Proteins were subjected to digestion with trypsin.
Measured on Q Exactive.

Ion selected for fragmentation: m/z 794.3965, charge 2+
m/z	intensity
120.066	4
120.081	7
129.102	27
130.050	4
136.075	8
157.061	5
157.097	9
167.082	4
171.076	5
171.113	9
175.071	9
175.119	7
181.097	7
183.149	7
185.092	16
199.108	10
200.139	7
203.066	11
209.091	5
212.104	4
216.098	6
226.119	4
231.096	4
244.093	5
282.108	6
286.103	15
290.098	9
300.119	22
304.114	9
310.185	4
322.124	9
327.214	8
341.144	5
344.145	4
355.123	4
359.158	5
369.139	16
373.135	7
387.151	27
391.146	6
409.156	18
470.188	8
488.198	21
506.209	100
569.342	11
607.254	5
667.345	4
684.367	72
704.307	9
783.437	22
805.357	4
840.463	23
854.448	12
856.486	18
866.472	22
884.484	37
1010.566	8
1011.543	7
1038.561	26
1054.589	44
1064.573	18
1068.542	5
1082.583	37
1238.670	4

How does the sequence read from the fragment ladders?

In neutral form, the 2+ precursor at m/z 794.3965 has a mass of 1586.778 Da.

y ladder as read from the C-terminus, with water plus a proton (19.018) as the base:
y1 120.066: +101.048 = T
y3 322.124: +202.058 = possibly A + M, or C + V, or D + S (order not shown)
y4 409.156: +87.032 = S
y5 506.209: +97.053 = P
y6 607.254: +101.045 = T
y7 704.307: +97.053 = P
y8 805.357: +101.050 = T
Whole peptide (MH+) minus the last y ion: 782.43 = an unassigned stretch

b ladder, starting at 1.007 for a proton, read from the N-terminus:
b2 171.113: +170.106 = possibly A + V, or G + L/I (order not shown)
b3 327.214: +156.101 = R
b5 569.342: +242.128 = possibly E + L/I, or K + N (order not shown)
b6 684.367: +115.025 = D
b7 783.437: +99.070 = V
b8 884.484: +101.047 = T
b10 1082.583: +198.099 = possibly P + T (order not shown)

What the steps support is [170.106 Da]R[242.128 Da]DVTPTPS[202.058 Da]T; they leave the rest open.

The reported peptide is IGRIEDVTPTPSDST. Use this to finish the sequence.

The gap of 170.106 is IG, calculated 170.106.
The gap of 242.128 is IE, calculated 242.127.
The gap of 202.058 is DS, calculated 202.059.
Whole peptide: calculated 1586.779 Da, measured 1586.778.

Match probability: 0.99
Matched peaks: y1 120.066, int(PS-CO) 157.097, int(PS-H2O) 167.082, b2 171.113, int(SD-CO) 175.071, int(TP-H2O) 181.097, int(PS) 185.092, int(TP) 199.108, int(SD) 203.066, int(PSD-H2O) 282.108, int(SDS) 290.098, int(PSD) 300.119, y3-H2O 304.114, b3-NH3 310.185, y3 322.124, b3 327.214, int(EDV) 344.145, int(PSDS) 387.151, y4-H2O 391.146, y4 409.156, y5-H2O 488.198, y5 506.209, b5 569.342, y6 607.254, b6-NH3 667.345, b6 684.367, y7 704.307, b7 783.437, y8 805.357, a8 856.486, b8-H2O 866.472, b8 884.484, a10 1054.589, b10-H2O 1064.573, b10 1082.583